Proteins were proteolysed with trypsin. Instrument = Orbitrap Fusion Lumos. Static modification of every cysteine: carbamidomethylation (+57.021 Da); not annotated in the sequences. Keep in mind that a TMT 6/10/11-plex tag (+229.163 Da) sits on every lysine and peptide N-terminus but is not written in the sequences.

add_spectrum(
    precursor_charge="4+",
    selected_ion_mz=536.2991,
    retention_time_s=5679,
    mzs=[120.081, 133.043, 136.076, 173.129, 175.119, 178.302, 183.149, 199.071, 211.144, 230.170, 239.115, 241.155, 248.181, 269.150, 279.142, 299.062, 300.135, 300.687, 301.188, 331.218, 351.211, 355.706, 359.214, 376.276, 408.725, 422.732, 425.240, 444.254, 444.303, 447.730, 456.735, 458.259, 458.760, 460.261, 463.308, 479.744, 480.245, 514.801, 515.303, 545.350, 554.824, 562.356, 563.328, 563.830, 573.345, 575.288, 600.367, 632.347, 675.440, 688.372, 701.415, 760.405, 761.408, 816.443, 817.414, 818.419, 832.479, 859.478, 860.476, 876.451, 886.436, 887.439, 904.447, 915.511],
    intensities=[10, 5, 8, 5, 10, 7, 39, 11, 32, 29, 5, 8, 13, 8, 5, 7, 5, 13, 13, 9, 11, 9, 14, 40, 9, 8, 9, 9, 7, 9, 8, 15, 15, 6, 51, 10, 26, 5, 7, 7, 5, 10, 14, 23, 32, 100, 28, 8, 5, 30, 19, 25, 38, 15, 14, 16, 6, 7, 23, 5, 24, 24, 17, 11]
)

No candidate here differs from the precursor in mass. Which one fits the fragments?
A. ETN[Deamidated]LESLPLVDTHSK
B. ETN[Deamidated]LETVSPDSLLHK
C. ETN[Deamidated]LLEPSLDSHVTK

A fits best.

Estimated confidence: 99%
Annotation: int(LP-CO) = 183.149; int(LP) = 211.144; tag ion = 230.170; int(TH) = 239.115; y(3)++ = 300.687; a(1) = 331.218; y(4)++ = 351.211; b(1) = 359.214; y(1) = 376.276; y(5)++ = 408.725; int(PLVD) = 425.240; y(6)++ = 458.259; y(6)++ M+1 = 458.760; b(2) = 460.261; y(2) = 463.308; y(7)++ = 514.801; y(8)++ = 563.328; b(3) = 575.288; y(3) = 600.367; b(4) = 688.372; y(4) = 701.415; y(5) = 816.443; b(5) = 817.414; a(6) = 876.451; b(6)-H2O = 886.436; b(6)-H2O M+1 = 887.439; b(6) = 904.447; y(6) = 915.511